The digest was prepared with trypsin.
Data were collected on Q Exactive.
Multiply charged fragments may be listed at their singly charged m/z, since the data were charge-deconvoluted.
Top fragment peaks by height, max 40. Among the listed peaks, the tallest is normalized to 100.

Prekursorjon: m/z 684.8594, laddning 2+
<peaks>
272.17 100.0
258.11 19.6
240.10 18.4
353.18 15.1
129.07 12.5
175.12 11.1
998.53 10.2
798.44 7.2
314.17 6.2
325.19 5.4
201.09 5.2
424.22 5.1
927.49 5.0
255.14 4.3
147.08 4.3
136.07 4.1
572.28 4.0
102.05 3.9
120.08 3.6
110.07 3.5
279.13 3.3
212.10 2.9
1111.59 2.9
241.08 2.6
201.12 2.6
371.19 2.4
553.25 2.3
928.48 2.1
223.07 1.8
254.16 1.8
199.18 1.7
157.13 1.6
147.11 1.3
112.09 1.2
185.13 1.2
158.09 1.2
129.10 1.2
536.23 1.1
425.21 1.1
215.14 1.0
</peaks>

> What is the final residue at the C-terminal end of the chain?
The residue is arginine (R).

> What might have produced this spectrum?
EQIAELINADPR, 99%

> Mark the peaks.
102.05 a1+ | 112.09 immonium R-NH3 | 157.13 internal-IA-CO | 158.09 y1-NH3+ | 175.12 y1+ | 185.13 internal-IA | 201.09 internal-AE | 240.10 b2-H2O+ | 241.08 b2-NH3+ | 254.16 y2-H2O+ | 255.14 y2-NH3+ | 258.11 b2+ | 272.17 y2+ | 314.17 internal-IAE | 353.18 b3-H2O+ | 371.19 b3+ | 424.22 b4-H2O+ | 425.21 b4-NH3+ | 572.28 y5+ | 798.44 y7+ | 927.49 y8+ | 998.53 y9+

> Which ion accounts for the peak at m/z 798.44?
Ion: y7+. m/z: 798.44. Corresponds to the last 7 residues (LINADPR), charge 1+.

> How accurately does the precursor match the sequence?
A theoretical m/z of 684.8595 puts the error at -0.2 ppm.

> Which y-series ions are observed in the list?
y1, y2, y5, y7, y8 and y9.

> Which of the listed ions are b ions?
b2 and b3.